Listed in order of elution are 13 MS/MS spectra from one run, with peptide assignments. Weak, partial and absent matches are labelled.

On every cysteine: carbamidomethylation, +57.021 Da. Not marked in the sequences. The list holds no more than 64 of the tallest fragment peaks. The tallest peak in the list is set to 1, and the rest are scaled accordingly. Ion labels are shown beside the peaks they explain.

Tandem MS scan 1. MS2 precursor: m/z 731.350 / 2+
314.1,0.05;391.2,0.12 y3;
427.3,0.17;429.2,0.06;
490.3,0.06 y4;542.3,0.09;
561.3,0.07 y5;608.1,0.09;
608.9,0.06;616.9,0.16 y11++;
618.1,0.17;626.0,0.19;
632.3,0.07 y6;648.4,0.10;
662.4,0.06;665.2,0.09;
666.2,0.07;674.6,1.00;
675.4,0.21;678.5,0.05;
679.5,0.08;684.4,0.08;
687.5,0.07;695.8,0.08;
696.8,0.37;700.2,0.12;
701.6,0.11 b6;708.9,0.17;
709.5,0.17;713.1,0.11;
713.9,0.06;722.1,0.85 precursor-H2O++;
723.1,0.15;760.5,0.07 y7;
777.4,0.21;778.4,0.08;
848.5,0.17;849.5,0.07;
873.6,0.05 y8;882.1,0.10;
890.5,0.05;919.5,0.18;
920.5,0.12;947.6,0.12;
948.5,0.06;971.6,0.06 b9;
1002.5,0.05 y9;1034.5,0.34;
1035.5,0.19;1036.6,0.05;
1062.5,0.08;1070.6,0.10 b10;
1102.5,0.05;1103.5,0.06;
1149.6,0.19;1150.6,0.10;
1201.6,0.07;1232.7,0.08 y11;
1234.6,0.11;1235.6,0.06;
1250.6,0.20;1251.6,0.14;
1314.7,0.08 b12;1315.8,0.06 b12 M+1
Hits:
  VETEELQAAVDEK as its M+1 isotope - 60%

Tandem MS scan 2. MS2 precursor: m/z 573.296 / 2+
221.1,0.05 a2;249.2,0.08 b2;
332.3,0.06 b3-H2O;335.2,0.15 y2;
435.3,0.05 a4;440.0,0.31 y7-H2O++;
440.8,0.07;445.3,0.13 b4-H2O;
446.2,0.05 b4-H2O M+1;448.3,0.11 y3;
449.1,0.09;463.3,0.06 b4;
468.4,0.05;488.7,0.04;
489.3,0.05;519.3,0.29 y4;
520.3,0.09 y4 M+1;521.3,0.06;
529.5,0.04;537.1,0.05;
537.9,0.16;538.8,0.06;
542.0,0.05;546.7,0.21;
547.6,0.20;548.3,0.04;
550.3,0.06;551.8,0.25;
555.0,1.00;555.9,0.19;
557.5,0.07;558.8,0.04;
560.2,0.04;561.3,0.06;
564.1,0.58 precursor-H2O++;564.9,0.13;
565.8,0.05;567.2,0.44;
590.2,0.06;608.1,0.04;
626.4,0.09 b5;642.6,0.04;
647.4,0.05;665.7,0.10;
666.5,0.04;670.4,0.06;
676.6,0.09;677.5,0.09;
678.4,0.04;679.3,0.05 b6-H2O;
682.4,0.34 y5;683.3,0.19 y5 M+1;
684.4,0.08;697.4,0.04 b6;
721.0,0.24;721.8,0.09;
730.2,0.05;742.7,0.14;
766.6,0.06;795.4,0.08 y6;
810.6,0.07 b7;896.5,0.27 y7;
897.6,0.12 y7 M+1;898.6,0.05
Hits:
  FTTLYALCR as its M+1 isotope - 99%
PTMs: only the fixed ones
Formula: C52H81N13O14S
Matched intensity: 40%

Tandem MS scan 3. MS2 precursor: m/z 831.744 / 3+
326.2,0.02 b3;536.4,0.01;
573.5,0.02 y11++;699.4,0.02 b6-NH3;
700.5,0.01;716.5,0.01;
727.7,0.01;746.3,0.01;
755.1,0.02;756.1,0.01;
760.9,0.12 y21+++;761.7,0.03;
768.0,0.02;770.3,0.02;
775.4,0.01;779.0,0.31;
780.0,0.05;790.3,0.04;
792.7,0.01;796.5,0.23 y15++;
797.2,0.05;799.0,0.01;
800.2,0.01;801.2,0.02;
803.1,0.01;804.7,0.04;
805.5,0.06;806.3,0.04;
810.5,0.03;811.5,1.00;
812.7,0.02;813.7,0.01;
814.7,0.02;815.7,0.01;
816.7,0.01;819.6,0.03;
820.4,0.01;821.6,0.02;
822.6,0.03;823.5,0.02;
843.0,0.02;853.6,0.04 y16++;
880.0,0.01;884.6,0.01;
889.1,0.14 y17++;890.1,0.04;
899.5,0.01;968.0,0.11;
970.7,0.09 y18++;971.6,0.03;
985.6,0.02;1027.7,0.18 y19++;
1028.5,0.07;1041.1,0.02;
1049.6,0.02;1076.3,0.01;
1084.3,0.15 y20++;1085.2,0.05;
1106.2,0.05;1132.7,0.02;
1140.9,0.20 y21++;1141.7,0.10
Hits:
  VIILNYANTDMVGHTGVM(ox)EAAEK as its M+1 isotope - 85%
  VIILNYANTDM(ox)VGHTGVMEAAEK as its M+1 isotope - 15%
PTMs: oxidation on M18
Formula: C107H174N28O36S2
Matched intensity: 31%
Taxon: Eubacterium limosum

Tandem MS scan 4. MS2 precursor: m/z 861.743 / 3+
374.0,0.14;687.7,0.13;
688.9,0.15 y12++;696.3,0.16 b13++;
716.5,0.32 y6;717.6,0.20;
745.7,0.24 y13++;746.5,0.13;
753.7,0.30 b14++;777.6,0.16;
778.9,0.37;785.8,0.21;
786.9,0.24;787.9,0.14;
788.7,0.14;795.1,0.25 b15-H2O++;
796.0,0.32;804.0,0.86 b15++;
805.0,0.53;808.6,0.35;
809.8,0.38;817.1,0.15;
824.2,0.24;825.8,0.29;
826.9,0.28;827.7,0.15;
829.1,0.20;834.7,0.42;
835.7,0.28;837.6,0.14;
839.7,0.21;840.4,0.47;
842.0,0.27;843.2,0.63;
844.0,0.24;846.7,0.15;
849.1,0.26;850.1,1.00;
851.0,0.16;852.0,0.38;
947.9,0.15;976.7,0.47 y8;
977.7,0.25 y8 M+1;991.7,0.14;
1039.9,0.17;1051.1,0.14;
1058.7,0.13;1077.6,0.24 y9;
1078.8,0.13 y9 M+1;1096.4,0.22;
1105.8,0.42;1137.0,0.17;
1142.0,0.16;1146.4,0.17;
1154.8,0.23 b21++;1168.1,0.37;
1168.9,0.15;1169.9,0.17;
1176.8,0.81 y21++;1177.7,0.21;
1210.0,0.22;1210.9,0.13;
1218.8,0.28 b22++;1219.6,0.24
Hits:
  VMAYNMHGSTNANNTIFNDIVQK as its M+1 isotope - 98%
PTMs: none
Formula: C110H172N32O36S2
Matched intensity: 27%

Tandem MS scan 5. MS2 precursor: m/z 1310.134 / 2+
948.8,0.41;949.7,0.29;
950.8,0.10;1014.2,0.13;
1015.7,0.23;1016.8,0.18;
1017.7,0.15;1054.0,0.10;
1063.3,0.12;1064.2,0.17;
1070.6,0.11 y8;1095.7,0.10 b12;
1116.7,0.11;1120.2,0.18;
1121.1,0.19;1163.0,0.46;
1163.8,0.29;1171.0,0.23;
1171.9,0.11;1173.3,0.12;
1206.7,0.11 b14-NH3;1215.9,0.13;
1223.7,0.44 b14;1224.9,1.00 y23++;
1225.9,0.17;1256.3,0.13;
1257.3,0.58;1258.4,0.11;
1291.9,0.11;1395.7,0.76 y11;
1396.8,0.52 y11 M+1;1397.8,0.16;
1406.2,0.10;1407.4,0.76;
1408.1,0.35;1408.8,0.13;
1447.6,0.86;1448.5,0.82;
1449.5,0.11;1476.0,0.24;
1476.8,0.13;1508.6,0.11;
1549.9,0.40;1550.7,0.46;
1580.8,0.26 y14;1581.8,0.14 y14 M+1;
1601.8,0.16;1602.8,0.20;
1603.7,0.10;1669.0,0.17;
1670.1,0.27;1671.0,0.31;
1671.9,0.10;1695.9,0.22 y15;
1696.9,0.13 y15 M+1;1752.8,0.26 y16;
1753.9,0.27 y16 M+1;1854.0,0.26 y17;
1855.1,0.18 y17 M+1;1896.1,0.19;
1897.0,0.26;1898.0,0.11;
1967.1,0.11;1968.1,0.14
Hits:
  AVPADVVITGN(deam)GGAPLDQNMYQCVK as its M+1 isotope - 35%

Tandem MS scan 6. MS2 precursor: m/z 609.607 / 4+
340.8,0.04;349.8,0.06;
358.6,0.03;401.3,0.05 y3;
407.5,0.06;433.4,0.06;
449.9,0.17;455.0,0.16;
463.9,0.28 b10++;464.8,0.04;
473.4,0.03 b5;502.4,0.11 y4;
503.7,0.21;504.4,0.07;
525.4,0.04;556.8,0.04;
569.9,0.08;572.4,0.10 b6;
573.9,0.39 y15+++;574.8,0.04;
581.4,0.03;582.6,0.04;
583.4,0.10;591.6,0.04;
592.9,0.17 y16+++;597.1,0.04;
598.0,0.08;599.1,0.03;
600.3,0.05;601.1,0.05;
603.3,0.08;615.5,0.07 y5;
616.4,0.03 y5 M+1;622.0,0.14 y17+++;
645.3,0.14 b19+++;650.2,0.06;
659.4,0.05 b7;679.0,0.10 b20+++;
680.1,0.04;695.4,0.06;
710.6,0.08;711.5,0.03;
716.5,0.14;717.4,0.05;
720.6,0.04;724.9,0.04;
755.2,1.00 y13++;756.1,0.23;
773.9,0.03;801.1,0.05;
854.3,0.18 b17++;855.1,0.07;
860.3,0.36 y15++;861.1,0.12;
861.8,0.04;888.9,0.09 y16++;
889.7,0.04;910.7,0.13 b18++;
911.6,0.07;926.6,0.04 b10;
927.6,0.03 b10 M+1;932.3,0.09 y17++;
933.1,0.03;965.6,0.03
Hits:
  RTGASVSGPIPLPTDKEIITILR as its M+1 isotope - 99%
PTMs: none
Formula: C108H188N30O33
Matched intensity: 56%
Taxon: Eubacterium limosum

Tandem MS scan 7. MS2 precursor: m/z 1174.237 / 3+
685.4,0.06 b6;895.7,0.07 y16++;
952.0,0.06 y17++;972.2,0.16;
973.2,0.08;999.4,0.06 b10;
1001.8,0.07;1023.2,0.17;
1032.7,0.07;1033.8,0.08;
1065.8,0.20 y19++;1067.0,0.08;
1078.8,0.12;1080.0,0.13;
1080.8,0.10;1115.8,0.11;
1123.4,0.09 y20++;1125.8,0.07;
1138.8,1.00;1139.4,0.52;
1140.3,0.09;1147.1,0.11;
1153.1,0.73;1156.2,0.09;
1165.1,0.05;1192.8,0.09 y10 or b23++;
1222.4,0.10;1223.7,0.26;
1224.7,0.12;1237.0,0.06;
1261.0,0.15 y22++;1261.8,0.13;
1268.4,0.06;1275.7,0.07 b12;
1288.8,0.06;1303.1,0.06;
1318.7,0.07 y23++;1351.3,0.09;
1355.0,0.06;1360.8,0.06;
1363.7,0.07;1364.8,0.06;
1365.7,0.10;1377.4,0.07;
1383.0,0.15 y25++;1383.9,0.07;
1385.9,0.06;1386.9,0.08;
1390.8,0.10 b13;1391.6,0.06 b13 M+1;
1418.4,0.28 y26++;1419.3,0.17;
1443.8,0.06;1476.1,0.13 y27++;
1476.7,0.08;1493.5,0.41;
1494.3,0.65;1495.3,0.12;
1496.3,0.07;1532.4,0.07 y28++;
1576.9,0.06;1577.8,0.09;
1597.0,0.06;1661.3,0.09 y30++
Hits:
  AKEQLDAGADYLDLNIGPAEKDGEELM(ox)QWGVK as its M+1 isotope - 70%
  AKEQLDAGADYLDLN(deam)IGPAEKDGEELM(ox)QWGVK - 15%
Taxon: Eubacterium limosum

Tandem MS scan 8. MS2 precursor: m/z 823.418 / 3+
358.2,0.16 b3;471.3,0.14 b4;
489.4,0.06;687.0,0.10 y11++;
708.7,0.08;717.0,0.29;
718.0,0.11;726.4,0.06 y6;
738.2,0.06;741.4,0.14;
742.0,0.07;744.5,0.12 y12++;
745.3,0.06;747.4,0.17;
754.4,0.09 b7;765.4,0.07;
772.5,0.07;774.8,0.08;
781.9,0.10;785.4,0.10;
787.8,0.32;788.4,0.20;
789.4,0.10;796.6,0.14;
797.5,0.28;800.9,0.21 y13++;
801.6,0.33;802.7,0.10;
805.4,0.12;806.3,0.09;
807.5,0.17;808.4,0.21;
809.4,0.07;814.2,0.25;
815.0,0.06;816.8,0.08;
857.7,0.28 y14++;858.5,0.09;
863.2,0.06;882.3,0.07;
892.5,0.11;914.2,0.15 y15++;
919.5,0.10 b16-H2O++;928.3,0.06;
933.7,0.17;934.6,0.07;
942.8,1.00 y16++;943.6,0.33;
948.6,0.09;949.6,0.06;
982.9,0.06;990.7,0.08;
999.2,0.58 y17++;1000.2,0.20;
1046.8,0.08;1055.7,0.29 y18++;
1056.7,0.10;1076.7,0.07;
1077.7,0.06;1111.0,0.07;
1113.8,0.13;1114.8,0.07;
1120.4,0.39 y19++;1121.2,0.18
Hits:
  DIEILGLLLDHWADHNQEHAK as its M+1 isotope - 99%
PTMs: none
Formula: C110H167N31O34
Matched intensity: 37%

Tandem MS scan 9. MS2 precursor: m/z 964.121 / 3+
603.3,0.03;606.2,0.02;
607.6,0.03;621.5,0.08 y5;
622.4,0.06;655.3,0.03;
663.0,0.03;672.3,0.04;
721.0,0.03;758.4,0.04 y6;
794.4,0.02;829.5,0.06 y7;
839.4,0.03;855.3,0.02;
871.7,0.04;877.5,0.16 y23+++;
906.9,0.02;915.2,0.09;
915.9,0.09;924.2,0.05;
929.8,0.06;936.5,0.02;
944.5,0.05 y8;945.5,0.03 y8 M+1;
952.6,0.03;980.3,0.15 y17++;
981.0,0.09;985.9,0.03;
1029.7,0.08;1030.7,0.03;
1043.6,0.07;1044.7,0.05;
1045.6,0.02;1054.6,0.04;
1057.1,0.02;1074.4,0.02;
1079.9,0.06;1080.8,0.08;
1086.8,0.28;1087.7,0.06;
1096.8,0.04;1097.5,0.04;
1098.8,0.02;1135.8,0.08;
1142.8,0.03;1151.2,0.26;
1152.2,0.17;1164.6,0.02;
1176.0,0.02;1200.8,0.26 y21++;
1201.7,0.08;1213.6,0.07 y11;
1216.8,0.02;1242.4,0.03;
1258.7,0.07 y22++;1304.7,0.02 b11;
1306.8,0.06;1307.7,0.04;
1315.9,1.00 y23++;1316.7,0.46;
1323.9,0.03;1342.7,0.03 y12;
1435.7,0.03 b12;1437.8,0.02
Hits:
  FINDVENVEN(deam)EMLEGIVDAHPDYVK - 55%
  FINDVEN(deam)VENEMLEGIVDAHPDYVK - 25%
  FIN(deam)DVENVENEMLEGIVDAHPDYVK - 10%

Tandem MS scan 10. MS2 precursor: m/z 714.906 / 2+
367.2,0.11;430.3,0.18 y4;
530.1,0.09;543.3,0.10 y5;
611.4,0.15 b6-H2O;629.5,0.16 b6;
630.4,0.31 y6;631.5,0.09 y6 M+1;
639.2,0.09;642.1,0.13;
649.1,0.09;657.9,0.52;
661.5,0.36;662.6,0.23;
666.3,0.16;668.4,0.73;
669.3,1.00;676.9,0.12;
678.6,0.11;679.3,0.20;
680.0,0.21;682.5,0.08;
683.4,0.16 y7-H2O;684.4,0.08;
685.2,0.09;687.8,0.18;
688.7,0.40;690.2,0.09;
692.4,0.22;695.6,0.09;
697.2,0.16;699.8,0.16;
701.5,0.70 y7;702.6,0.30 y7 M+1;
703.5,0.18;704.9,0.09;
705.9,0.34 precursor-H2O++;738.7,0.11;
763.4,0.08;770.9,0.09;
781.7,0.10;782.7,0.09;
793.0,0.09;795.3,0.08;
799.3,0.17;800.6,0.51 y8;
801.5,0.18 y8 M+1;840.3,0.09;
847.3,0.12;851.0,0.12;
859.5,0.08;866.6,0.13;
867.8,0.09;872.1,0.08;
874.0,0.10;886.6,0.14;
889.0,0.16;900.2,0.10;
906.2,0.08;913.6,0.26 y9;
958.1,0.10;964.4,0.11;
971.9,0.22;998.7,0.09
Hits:
  VN(deam)ATELVASIIAAR - 85%
PTMs: deamidation on N2
Formula: C62H109N17O21
Matched intensity: 28%

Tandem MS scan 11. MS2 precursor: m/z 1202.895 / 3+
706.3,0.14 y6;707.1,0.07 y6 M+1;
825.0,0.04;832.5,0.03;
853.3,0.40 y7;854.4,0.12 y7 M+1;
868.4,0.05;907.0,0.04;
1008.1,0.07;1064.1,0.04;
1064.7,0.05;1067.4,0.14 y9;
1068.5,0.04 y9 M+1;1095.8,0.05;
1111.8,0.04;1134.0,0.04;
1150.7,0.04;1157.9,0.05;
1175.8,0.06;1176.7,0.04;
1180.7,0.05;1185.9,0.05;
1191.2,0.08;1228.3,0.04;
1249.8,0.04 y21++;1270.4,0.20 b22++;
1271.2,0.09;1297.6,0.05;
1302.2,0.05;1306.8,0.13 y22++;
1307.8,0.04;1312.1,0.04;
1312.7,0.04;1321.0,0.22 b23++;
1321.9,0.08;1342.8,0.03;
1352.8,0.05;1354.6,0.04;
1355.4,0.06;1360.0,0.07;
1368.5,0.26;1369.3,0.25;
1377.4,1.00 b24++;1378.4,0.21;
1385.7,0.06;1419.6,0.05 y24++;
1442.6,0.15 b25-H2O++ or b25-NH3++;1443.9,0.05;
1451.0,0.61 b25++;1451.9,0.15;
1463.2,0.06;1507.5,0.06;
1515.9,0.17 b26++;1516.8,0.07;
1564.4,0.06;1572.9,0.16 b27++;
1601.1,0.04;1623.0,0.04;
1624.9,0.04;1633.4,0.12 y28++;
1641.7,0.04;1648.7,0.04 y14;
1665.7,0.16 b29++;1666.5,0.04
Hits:
  EVILAN(deam)QLLNEELDSLYGEHEETLFENGEEE - 40%
  EVILANQLLNEELDSLYGEHEETLFENGEEE as its M+1 isotope - 25%
  EVILANQLLN(deam)EELDSLYGEHEETLFENGEEE - 10%
  EVILANQ(deam)LLNEELDSLYGEHEETLFENGEEE - 10%
Taxon: Eubacterium limosum

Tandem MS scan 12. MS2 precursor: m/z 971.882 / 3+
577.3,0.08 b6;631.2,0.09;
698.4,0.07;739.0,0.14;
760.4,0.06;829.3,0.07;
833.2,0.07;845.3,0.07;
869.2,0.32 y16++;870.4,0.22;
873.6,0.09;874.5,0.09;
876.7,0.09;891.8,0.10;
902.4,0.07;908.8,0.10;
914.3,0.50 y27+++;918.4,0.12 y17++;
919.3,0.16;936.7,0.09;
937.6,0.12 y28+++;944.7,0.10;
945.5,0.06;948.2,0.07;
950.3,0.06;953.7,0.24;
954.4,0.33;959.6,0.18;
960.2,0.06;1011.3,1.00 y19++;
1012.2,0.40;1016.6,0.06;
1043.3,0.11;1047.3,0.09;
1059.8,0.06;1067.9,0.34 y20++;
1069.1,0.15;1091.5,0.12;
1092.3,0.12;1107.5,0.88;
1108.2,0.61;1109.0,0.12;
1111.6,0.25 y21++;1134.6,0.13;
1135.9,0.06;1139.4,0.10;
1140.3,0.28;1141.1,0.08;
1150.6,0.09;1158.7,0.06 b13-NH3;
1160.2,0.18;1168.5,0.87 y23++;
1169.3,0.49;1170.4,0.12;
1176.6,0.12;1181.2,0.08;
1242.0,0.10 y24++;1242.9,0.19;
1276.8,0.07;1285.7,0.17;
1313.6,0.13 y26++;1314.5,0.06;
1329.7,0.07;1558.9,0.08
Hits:
  TAIGSFGGSLANVPVVDLGTIVIKEALNR as its M+2 isotope - 65%
  TAIGSFGGSLAN(deam)VPVVDLGTIVIKEALNR as its M+1 isotope - 25%
Taxon: Eubacterium limosum

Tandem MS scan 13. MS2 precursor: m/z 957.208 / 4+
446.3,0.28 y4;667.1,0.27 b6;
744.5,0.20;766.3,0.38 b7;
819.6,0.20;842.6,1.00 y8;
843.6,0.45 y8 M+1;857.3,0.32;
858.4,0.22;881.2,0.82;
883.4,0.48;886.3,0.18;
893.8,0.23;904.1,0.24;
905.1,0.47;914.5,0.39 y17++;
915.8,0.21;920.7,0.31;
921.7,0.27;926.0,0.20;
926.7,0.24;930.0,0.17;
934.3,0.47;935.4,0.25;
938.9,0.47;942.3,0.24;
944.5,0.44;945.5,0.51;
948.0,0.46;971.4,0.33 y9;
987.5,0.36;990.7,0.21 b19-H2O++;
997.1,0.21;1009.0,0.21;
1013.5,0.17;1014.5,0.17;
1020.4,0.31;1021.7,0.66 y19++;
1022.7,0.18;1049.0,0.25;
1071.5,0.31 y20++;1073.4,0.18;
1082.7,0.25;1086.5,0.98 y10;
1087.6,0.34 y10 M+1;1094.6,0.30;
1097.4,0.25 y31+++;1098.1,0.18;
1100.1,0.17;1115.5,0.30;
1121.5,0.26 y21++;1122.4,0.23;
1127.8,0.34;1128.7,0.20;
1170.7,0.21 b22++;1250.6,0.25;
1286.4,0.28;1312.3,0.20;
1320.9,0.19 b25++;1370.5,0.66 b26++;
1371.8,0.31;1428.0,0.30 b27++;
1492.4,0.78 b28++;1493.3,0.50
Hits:
  GYDEAMVNAFVDEAATVTLDNIGDKVDEPEAVADLK as its M+1 isotope - 80%
  GYDEAMVN(deam)AFVDEAATVTLDNIGDKVDEPEAVADLK - 5%

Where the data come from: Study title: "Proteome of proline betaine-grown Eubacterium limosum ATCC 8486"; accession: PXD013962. The sample material stems from Eubacterium limosum. Conditions of this sample: strain: ATCC 8486; material: cells; medium: defined medium with 50 mM proline betaine; treatment: growth substrate proline betaine. Protease for the digest: trypsin. Note that the instrument was Orbitrap Fusion. Fragment m/z values are accurate only to about 0.5.